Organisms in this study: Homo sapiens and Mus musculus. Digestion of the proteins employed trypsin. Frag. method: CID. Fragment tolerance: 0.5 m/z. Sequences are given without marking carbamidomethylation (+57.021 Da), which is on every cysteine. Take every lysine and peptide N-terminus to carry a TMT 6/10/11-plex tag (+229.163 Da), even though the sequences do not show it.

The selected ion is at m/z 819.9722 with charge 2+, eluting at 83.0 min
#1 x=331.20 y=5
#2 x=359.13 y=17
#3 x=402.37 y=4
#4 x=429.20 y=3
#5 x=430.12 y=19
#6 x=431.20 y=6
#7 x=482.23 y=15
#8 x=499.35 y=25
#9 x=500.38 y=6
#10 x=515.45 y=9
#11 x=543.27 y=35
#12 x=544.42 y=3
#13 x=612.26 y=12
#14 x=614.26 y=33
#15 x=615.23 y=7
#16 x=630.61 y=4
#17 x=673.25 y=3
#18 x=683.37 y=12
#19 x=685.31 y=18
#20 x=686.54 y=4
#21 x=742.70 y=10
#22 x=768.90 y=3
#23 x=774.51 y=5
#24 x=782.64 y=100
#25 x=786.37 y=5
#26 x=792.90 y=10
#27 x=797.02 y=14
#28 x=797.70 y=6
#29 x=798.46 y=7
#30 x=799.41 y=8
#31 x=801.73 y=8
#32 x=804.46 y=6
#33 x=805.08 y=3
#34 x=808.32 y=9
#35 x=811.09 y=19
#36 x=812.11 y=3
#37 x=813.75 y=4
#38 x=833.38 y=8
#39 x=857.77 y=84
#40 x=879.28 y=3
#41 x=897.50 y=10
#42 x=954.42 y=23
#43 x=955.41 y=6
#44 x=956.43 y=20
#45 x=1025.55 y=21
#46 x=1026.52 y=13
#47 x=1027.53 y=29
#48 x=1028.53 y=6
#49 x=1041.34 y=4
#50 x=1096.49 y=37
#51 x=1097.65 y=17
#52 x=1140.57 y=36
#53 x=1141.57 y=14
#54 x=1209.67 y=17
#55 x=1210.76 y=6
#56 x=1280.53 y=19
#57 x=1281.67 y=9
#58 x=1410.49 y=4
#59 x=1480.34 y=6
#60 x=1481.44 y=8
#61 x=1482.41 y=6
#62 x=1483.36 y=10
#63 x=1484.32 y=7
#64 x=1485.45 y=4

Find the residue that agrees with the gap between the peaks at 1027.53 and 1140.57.
Difference 113.04, in line with leucine or isoleucine (L/I) (residue mass 113.08).

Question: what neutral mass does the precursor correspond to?
1637.930 Da. Working: subtract the proton mass 1.00728 from the m/z, then multiply by 2.

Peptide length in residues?
Residue count: 14.

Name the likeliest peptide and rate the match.
1. EALAAGDVALPQVR (99%)

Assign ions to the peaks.
331.20 (a1), 359.13 (b1), 430.12 (b2), 431.20 (b2 M+1), 482.23 (y4-NH3), 499.35 (y4), 500.38 (y4 M+1), 543.27 (b3), 544.42 (b3 M+1), 612.26 (y5), 614.26 (b4), 615.23 (b4 M+1), 683.37 (y6), 685.31 (b5), 782.64 (y7), 811.09 (precursor-H2O²⁺), 897.50 (y8), 954.42 (y9), 955.41 (y9 M+1), 956.43 (b8), 1025.55 (y10), 1026.52 (y10 M+1), 1027.53 (b9), 1028.53 (b9 M+1), 1096.49 (y11), 1097.65 (y11 M+1), 1140.57 (b10), 1141.57 (b10 M+1), 1209.67 (y12), 1210.76 (y12 M+1), 1280.53 (y13), 1281.67 (y13 M+1)

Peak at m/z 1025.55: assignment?
The ion y10 accounts for m/z 1025.55: the last 10 residues (AGDVALPQVR), charge 1+.

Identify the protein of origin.
Carbohydrate deacetylase (Ydjc, Q14BV6, Mus musculus), residues 97 to 110.

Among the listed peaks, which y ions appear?
y4, y5, y6, y7, y8, y9, y10, y11, y12 and y13.